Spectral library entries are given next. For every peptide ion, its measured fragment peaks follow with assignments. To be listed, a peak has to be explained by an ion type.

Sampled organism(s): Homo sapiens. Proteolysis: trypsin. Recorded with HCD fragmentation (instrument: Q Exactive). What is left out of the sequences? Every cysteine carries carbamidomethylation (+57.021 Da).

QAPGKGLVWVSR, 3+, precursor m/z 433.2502
101.071 ... 5 a1
127.087 ... 8 int. PG-CO
155.081 ... 36 int. PG
159.092 ... 28 imm(W)
172.108 ... 26 a2
175.119 ... 15 y1
182.092 ... 22 b2-H2O
183.077 ... 6 b2-NH3
186.124 ... 12 int. GK
200.103 ... 11 b2
245.123 ... 6 y2-NH3
258.160 ... 6 int. VW-CO
262.151 ... 22 y2
265.639 ... 21 y4-NH3++
274.153 ... 4 y4++
283.176 ... 20 int. PGK
286.155 ... 5 int. VW
317.687 ... 6 b7-H2O++
340.197 ... 5 int. PGKG
361.219 ... 54 y3
367.219 ... 4 b8-H2O++
427.246 ... 14 parent-H2O+++
453.281 ... 25 int. PGKGL
464.264 ... 4 b5-H2O
472.787 ... 9 y8++
501.298 ... 9 y9++
522.267 ... 6 b6-NH3
530.271 ... 4 y4-NH3
547.298 ... 100 y4
549.824 ... 32 y10++
552.350 ... 24 int. PGKGLV
635.355 ... 7 b7-NH3
646.367 ... 35 y5
759.451 ... 8 y6
816.471 ... 37 y7
1001.586 ... 10 y9
ID confidence: 0.99

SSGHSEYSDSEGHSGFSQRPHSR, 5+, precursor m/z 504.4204
175.071 ... 17 b2
175.119 ... 16 y1
189.087 ... 15 int. SE-CO
195.088 ... 30 int. GH
203.066 ... 12 int. SD
217.082 ... 17 int. SE
264.109 ... 13 int. SGH-H2O
282.119 ... 18 int. SGH
369.151 ... 10 b4
432.551 ... 22 y11+++
451.557 ... 26 y12+++
494.571 ... 13 y13+++
496.264 ... 28 y4
523.582 ... 52 y14+++
536.275 ... 43 y9++
561.924 ... 36 y15+++
562.258 ... 44 y15+++ M+1
567.215 ... 18 b6-H2O
579.791 ... 100 y10++
590.933 ... 52 y16+++
645.286 ... 11 y17+++
648.321 ... 31 y11++
676.831 ... 75 y12++
717.311 ... 10 y19+++
741.353 ... 18 y13++
748.286 ... 12 b7
784.868 ... 27 y14++
842.380 ... 13 y15++
885.895 ... 20 y16++
ID confidence: 0.99

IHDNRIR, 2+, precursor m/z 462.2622
86.097 ... 26 imm(L/I)
110.071 ... 46 imm(H)
112.087 ... 7 imm(R-NH3)
157.108 ... 4 y1-H2O
175.118 ... 44 y1
223.155 ... 17 a2
251.149 ... 49 b2
253.092 ... 11 int. HD
279.676 ... 89 y4++
288.202 ... 7 y2
337.189 ... 22 y5++
366.172 ... 17 b3
396.713 ... 4 y6-H2O++
397.206 ... 77 y6-NH3++
405.719 ... 100 y6++
453.256 ... 10 parent-H2O++
453.748 ... 43 parent-NH3++
541.319 ... 16 y4-NH3
558.345 ... 23 y4
636.318 ... 14 b5
655.362 ... 8 y5-H2O
656.346 ... 44 y5-NH3
673.372 ... 23 y5
721.407 ... 7 a6
749.403 ... 8 b6
793.410 ... 6 y6-NH3
ID confidence: 0.99